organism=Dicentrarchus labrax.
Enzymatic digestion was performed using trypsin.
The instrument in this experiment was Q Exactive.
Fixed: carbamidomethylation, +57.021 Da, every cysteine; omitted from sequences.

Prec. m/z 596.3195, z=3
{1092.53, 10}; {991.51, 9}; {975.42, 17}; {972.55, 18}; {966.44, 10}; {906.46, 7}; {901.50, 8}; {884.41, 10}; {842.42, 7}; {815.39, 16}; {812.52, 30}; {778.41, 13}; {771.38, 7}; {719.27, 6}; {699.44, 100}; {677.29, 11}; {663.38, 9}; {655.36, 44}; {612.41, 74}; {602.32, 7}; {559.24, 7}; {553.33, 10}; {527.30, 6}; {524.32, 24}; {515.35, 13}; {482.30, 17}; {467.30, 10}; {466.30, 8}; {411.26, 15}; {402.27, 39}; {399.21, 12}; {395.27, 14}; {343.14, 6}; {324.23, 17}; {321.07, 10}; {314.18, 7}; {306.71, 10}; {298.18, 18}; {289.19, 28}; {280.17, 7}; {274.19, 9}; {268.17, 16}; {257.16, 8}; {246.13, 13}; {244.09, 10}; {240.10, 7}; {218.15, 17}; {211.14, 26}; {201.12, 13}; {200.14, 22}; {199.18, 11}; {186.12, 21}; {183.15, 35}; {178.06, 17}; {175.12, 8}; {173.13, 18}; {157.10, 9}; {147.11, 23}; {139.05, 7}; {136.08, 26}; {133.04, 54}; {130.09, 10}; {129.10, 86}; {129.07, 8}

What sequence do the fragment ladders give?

The precursor ion (m/z 596.3195, charge 3+) has a neutral mass of 1785.937 Da.

y series, C-terminal residue first, counted from water plus a proton (19.018):
y1 147.11: +128.09 = K
y2 218.15: +71.04 = A
y3 289.19: +71.04 = A
y4 402.27: +113.08 = L/I
y5 515.35: +113.08 = L/I
y6 612.41: +97.06 = P
y7 699.44: +87.03 = S
y8 812.52: +113.08 = L/I
y9 972.55: +160.03 = C(+57.02)
Whole peptide (MH+) minus the last y ion: 814.39 = an unresolved gap

b-ion series, N-terminus onward, starting at 1.007 (a proton):
b 129.07: +128.06 = a gap that may be Q, or A + G (this step gives no order)
b 257.16: +128.09 = K
b 467.30: +210.14 = a gap that may be L/I + P (this step gives no order)
b 524.32: +57.02 = G
b 655.36: +131.04 = M
b 815.39: +160.03 = C(+57.02)
b 975.42: +160.03 = C(+57.02)

Putting the steps together: [128.06 Da]K[210.14 Da]GMCCLSPLLAAK. This is not a full sequence. Read L as L or I.

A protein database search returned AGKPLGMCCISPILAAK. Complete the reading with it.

128.06: AG, 128.059 by calculation
210.14: PL, 210.137 by calculation
Calculated mass 1785.930 Da; observed 1785.937 Da.

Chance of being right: 99%
Ion assignments: 147.11: y1 | 218.15: y2 | 289.19: y3 | 402.27: y4 | 515.35: y5 | 612.41: y6 | 306.71: y6^2 | 699.44: y7 | 812.52: y8 | 972.55: y9 | 129.07: b2 | 257.16: b3 | 467.30: b5 | 524.32: b6 | 655.36: b7 | 815.39: b8 | 975.42: b9 | 129.10: y1-18 | 130.09: y1-17 | 200.14: y2-18 | 201.12: y2-17 | 183.15: int. PL-28 | 186.12: int. GK | 211.14: int. PL | 268.17: int. PLG | 280.17: int. ISP-18 | 298.18: int. ISP | 321.07: int. CC | 324.23: int. PIL | 395.27: int. PILA | 399.21: int. PLGM | 411.26: int. ISPI | 466.30: int. PILAA | 559.24: int. PLGMC | 719.27: int. PLGMCC | 133.04: C(cam) immonium